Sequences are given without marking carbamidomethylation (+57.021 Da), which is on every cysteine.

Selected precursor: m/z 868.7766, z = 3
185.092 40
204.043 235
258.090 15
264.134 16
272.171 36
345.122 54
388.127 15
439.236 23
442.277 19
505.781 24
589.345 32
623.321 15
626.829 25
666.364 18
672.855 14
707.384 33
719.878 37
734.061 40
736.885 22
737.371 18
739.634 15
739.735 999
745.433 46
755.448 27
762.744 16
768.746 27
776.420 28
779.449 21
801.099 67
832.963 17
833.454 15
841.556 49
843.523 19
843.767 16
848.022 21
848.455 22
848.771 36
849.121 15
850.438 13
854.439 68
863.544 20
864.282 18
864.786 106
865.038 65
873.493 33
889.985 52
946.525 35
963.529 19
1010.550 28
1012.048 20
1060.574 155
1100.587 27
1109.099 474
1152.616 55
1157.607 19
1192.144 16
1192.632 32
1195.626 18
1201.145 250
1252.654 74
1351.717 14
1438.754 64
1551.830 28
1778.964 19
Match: [+43.0058]-CPSPPMINLISVGGQHQGVFGLPR
Confidence: 99%
Close rivals: none close
Molecular formula: C114H182N34O32S2 | Error: -0.8 ppm | Protein match: Palmitoyl-protein thioesterase 1 (PPT1, P50897) | Location: 128-151 | Protein's organism: Homo sapiens | Residues the ladder does not order: G14-Q15, G18-V19, G21-L22, P23-R24
Ion assignments:
185.092 40 int PS
204.043 235 b1+
258.090 15 ?
264.134 16 ?
272.171 36 y2+
345.122 54 ?
388.127 15 b3+
439.236 23 int PPMI
442.277 19 y4+
505.781 24 y9++
589.345 32 y5+
623.321 15 int PSPPMI
626.829 25 y12++
666.364 18 int PPMINL
672.855 14 ?
707.384 33 ?
719.878 37 y14++
734.061 40 ?
736.885 22 ?
737.371 18 ?
739.634 15 ?
739.735 999 y21+++
745.433 46 y7+
755.448 27 ?
762.744 16 ?
768.746 27 y22+++
776.420 28 y15++
779.449 21 ?
801.099 67 y23+++
832.963 17 y16++
833.454 15 ?
841.556 49 ?
843.523 19 ?
843.767 16 ?
848.022 21 ?
848.455 22 ?
848.771 36 ?
849.121 15 ?
850.438 13 ?
854.439 68 ?
863.544 20 ?
864.282 18 ?
864.786 106 ?
865.038 65 ?
873.493 33 y8+
889.985 52 y17++
946.525 35 y18++
963.529 19 ?
1010.550 28 y9+
1012.048 20 y19++
1060.574 155 y20++
1100.587 27 y21-NH3++
1109.099 474 y21++
1152.616 55 y22++
1157.607 19 ?
1192.144 16 y23-H2O++
1192.632 32 y23-NH3++
1195.626 18 y11+
1201.145 250 y23++
1252.654 74 y12+
1351.717 14 y13+
1438.754 64 y14+
1551.830 28 y15+
1778.964 19 y17+

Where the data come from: Sample source (organism): Homo sapiens. For digestion, trypsin was used. Fragmentation mode: HCD.